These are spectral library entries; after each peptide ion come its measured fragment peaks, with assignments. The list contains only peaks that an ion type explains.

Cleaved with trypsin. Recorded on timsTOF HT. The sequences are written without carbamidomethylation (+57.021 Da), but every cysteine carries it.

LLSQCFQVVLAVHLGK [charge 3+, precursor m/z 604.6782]
72.079 3 immonium V
86.098 3 immonium L/I
199.180 100 a2
204.133 16 y2
216.098 38 int(SQ)
223.155 5 int(HL-CO)
227.175 52 b2
228.135 4 int(QV)
237.136 5 int(VH)
251.151 9 int(HL)
280.112 12 int(CF-CO)
289.097 8 int(QC)
308.104 5 int(CF)
308.171 11 int(AVH)
314.210 6 b3
317.218 15 y3
376.129 22 int(SQC)
421.253 7 int(LAVH)
454.277 29 y4
553.344 3 y5
624.386 6 y6
737.463 7 y7
Confidence: confident, 99%

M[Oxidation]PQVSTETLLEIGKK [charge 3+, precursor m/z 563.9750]
70.064 13 immonium P
74.059 13 y1++
86.095 24 immonium L/I
217.100 31 a2
245.096 56 b2
275.205 27 y2
299.208 21 int(IGK)
325.185 51 int(PQV)
328.223 13 int(TLL)
332.230 100 y3
356.221 22 int(LLE)
373.154 34 b3
428.251 15 int(EIGK)
445.312 89 y4
472.221 65 b4
495.256 13 b5-CH4SO
559.255 16 b5
574.355 88 y5
687.439 72 y6
Confidence: confident, 98%